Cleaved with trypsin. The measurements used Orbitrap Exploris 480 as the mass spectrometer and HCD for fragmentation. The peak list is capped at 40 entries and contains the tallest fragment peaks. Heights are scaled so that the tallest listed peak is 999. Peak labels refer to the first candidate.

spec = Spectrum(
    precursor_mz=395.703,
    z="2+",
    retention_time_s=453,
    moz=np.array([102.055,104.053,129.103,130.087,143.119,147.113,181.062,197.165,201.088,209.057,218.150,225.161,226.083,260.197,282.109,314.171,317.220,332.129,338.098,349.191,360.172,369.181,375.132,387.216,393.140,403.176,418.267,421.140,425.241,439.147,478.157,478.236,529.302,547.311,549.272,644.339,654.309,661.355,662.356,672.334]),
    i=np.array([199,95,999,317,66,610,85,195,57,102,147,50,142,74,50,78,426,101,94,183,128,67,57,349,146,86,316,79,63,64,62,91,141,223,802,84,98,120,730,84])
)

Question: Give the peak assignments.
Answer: 129.103 -> y(1)-18 | 147.113 -> y(1) | 317.220 -> y(3) | 130.087 -> y(1)-17 | 418.267 -> y(4) | 547.311 -> y(5) | 102.055 -> a(1) | 226.083 -> b(2)-18 | 529.302 -> y(5)-18 | 661.355 -> y(6) | 260.197 -> y(2)

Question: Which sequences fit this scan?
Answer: ENETGIK, probability 0.99
Probably mixed in: KIAEMAK (2+), giving 218.150 -> y(2) | 349.191 -> y(3) | 478.236 -> y(4) | 549.272 -> y(5) | 662.356 -> y(6)